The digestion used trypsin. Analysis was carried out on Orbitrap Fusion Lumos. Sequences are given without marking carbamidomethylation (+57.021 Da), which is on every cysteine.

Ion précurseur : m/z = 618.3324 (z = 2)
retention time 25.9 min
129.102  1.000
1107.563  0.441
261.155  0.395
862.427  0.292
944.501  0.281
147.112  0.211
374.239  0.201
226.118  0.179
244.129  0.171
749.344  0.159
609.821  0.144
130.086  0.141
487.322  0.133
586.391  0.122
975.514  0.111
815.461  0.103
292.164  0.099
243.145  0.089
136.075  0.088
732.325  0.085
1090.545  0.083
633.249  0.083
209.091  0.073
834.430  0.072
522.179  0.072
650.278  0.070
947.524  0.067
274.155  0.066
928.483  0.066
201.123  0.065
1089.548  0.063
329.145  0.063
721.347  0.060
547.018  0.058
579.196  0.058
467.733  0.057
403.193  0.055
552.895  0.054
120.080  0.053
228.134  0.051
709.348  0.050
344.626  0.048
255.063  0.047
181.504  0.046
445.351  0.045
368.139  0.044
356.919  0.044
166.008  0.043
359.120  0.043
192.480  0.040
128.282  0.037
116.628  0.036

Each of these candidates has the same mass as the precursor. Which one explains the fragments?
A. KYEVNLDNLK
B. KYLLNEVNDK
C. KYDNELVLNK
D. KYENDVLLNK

The answer is D, KYENDVLLNK.

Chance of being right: 99%
Fragment annotation:
ion	m/z
y1-H2O	129.102
y1-NH3	130.086
imm. Y	136.075
y1	147.112
int LN	228.134
y2-H2O	243.145
y2-NH3	244.129
y2	261.155
b2-H2O	274.155
b2	292.164
int NDV	329.145
int END	359.120
y3	374.239
b3-H2O	403.193
y4	487.322
int YEND	522.179
y5	586.391
precursor-NH3²⁺	609.821
b5-NH3	633.249
b5	650.278
a6	721.347
b6	749.344
y7	815.461
a7	834.430
b7	862.427
y8	944.501
b8	975.514
b9	1089.548
y9-NH3	1090.545
y9	1107.563